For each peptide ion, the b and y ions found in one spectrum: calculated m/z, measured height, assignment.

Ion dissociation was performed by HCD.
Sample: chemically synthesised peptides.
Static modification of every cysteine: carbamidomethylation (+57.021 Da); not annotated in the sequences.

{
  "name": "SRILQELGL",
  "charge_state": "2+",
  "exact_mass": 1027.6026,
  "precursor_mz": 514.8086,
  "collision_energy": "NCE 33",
  "peaks": [[132.1019, 233, "y_1"], [189.1234, 407, "y_2"], [244.1404, 35, "b_2"], [299.6872, 44, "b_5++"], [302.2074, 43, "y_3"], [357.2245, 23, "b_3"], [364.2085, 51, "b_6++"], [420.7505, 6, "b_7++"], [449.2613, 7, "b_8++"], [470.3085, 133, "b_4"], [598.3671, 233, "b_5"], [727.4097, 999, "b_6"], [840.4938, 409, "b_7"], [897.5153, 302, "b_8"]]
}

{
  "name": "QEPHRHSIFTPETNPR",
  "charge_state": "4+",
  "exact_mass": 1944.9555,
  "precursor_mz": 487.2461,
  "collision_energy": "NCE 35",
  "peaks": [[136.5895, 18, "y_2++"], [175.1190, 172, "y_1"], [244.1348, 11, "y_4++"], [258.1085, 82, "b_2"], [272.1717, 326, "y_2"], [308.6561, 6, "y_5++"], [355.1612, 7, "b_3"], [357.1825, 171, "y_6++"], [386.2146, 156, "y_3"], [393.1937, 20, "b_6++"], [407.7063, 4, "y_7++"], [411.8756, 4, "b_10+++"], [436.7097, 146, "b_7++"], [444.2266, 7, "b_11+++"], [487.2623, 999, "y_4"], [492.2201, 6, "b_4"], [493.2518, 113, "b_8++"], [566.7859, 127, "b_9++"], [591.2885, 18, "b_15+++"], [616.3049, 192, "y_5"], [617.3098, 132, "b_10++"], [648.3212, 18, "b_5"], [713.3577, 185, "y_6"], [785.3801, 12, "b_6"], [796.4080, 7, "y_13++"], [814.4053, 5, "y_7"], [872.4122, 10, "b_7"], [985.4962, 7, "b_8"], [1132.5647, 5, "b_9"]]
}

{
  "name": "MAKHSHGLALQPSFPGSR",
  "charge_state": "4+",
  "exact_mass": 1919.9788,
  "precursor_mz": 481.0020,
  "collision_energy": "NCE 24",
  "peaks": [[175.1190, 27, "y_1"], [203.0849, 5, "b_2"], [208.6162, 355, "y_4++"], [262.1510, 5, "y_2"], [282.1505, 44, "y_5++"], [319.1725, 76, "y_3"], [349.5237, 19, "b_10+++"], [374.1928, 278, "y_7++"], [392.2098, 88, "b_11+++"], [416.2252, 957, "y_4"], [424.5608, 7, "b_12+++"], [431.7213, 28, "b_8++"], [453.5714, 52, "b_13+++"], [467.2398, 247, "b_9++"], [468.2387, 39, "b_4"], [523.7819, 559, "b_10++"], [563.2936, 286, "y_5"], [587.8111, 999, "b_11++"], [615.3355, 10, "y_12++"], [636.3375, 17, "b_12++"], [650.3256, 95, "y_6"], [679.8535, 110, "b_13++"], [747.3784, 382, "y_7"], [753.3878, 54, "b_14++"], [862.4352, 8, "b_8"], [933.4724, 8, "b_9"], [1046.5564, 24, "b_10"], [1174.6150, 11, "b_11"]]
}

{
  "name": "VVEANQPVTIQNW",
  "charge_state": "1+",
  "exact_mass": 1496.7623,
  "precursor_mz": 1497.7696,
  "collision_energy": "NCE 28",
  "peaks": [[199.1441, 52, "b_2"], [205.0972, 20, "y_1"], [319.1401, 53, "y_2"], [328.1867, 90, "b_3"], [399.2238, 98, "b_4"], [447.1987, 185, "y_3"], [513.2667, 182, "b_5"], [560.2827, 44, "y_4"], [641.3253, 896, "b_6"], [661.3304, 88, "y_5"], [738.3781, 179, "b_7"], [760.3988, 5, "y_6"], [837.4465, 328, "b_8"], [857.4516, 999, "y_7"], [938.4942, 139, "b_9"], [985.5101, 68, "y_8"], [1051.5782, 163, "b_10"], [1099.5531, 18, "y_9"], [1170.5902, 13, "y_10"], [1179.6368, 59, "b_11"], [1293.6797, 29, "b_12"], [1299.6328, 11, "y_11"]]
}

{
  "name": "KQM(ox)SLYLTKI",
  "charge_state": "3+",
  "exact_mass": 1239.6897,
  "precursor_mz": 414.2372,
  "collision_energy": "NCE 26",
  "peaks": [[132.1019, 312, "y_1"], [260.1969, 489, "y_2"], [319.1996, 153, "y_5++"], [361.2445, 813, "y_3"], [404.1962, 154, "b_3"], [474.3286, 958, "y_4"], [491.2282, 999, "b_4"], [604.3123, 918, "b_5"], [637.3920, 966, "y_5"], [767.3756, 169, "b_6"]]
}

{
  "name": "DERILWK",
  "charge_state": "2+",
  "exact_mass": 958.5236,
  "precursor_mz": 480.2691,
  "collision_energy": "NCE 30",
  "peaks": [[147.1128, 627, "y_1"], [245.0768, 17, "b_2"], [314.1767, 12, "b_5++"], [333.1921, 305, "y_2"], [358.2343, 75, "y_5++"], [401.1779, 123, "b_3"], [407.2163, 33, "b_6++"], [422.7556, 905, "y_6++"], [446.2762, 49, "y_3"], [514.2620, 216, "b_4"], [559.3602, 16, "y_4"], [627.3461, 999, "b_5"], [715.4614, 45, "y_5"], [813.4254, 737, "b_6"]]
}

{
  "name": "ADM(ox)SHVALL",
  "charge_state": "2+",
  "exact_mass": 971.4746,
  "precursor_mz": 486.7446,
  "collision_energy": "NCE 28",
  "peaks": [[132.1019, 520, "y_1"], [187.0713, 74, "b_2"], [245.1860, 314, "y_2"], [329.1367, 148, "b_6++"], [364.6552, 295, "b_7++"], [421.1388, 18, "b_4"], [421.1973, 75, "b_8++"], [558.1977, 133, "b_5"], [639.3824, 46, "y_6"], [657.2661, 308, "b_6"], [728.3032, 999, "b_7"], [786.4178, 100, "y_7"], [841.3873, 573, "b_8"], [901.4448, 44, "y_8"]]
}

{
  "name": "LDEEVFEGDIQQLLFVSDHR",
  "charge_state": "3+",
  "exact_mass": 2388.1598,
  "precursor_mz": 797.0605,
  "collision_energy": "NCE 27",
  "peaks": [[229.1183, 373, "b_2"], [358.1609, 229, "b_3"], [487.2035, 265, "b_4"], [514.2368, 215, "y_4"], [586.2719, 134, "b_5"], [760.3737, 277, "y_6"], [764.3994, 291, "y_13++"], [828.9207, 243, "y_14++"], [873.4577, 157, "y_7"], [902.4548, 999, "y_15++"], [951.9891, 342, "y_16++"], [1016.5104, 125, "y_17++"]]
}

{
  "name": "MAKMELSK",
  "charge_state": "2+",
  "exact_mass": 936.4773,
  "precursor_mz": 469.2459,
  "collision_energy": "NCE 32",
  "peaks": [[147.1128, 999, "y_1"], [203.0849, 259, "b_2"], [234.1448, 540, "y_2"], [331.1798, 76, "b_3"], [347.2289, 263, "y_3"], [368.2071, 198, "y_6++"], [403.7257, 145, "y_7++"], [462.2203, 142, "b_4"], [476.2715, 231, "y_4"], [591.2629, 46, "b_5"], [607.3120, 492, "y_5"], [735.4069, 300, "y_6"], [806.4440, 233, "y_7"]]
}

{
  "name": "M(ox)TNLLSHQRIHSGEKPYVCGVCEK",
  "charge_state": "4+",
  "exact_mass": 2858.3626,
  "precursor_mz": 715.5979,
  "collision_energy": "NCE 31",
  "peaks": [[147.1128, 189, "y_1"], [249.0903, 567, "b_2"], [276.1554, 105, "y_2"], [363.1333, 188, "b_3"], [376.6569, 72, "y_6++"], [436.1860, 289, "y_3"], [476.2173, 288, "b_4"], [556.2492, 271, "y_9++"], [592.2759, 157, "y_5"], [605.8217, 102, "b_10++"], [620.2966, 86, "y_10++"], [670.3389, 123, "b_17+++"], [674.3511, 390, "b_11++"], [703.3617, 179, "b_18+++"], [728.6861, 220, "y_18+++"], [752.3066, 750, "y_6"], [756.8447, 116, "y_13++"], [757.6968, 999, "y_19+++"], [795.3915, 911, "y_20+++"], [833.0861, 506, "y_21+++"], [851.3750, 413, "y_7"], [871.1005, 898, "y_22+++"], [874.9467, 230, "b_15++"], [904.7830, 219, "y_23+++"], [1014.4383, 148, "y_8"], [1111.4911, 598, "y_9"]]
}